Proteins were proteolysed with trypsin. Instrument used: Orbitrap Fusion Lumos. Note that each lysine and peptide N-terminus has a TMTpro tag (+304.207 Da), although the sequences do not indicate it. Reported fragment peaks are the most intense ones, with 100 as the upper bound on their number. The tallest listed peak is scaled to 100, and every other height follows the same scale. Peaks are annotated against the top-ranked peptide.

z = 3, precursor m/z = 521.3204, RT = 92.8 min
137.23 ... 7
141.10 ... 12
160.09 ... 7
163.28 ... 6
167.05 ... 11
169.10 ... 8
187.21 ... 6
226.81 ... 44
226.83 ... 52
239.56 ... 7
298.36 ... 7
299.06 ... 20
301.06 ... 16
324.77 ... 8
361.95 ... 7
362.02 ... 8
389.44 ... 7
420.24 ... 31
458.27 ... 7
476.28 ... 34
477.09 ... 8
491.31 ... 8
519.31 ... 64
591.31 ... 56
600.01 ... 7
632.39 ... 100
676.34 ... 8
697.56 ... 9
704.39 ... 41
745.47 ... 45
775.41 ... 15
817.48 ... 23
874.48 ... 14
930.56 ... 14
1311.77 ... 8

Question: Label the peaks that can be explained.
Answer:
b1+: 420.24
y4-H2O+: 458.27
y4+: 476.28
a2+: 491.31
b2+: 519.31
y5+: 591.31
b3+: 632.39
y6+: 704.39
y7+: 817.48
y8+: 930.56

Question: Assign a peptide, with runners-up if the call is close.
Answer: DVIILLDSITR (99%)

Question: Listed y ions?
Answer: y4, y5, y6, y7 and y8.